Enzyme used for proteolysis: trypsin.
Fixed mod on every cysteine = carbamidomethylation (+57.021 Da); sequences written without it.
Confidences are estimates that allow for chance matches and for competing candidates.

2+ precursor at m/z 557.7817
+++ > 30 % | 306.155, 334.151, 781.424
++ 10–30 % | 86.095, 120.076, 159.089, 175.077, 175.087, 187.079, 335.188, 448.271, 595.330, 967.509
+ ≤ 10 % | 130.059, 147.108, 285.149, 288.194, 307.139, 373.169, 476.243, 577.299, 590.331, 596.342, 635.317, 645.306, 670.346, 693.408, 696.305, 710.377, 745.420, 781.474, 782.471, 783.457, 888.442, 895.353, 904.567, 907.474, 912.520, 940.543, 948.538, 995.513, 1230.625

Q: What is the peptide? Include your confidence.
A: FWWFLSTK, probability 0.90

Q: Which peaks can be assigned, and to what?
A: 86.095: imm L/I | 159.089: imm W | 306.155: a2 | 334.151: b2 | 335.188: y3 | 448.271: y4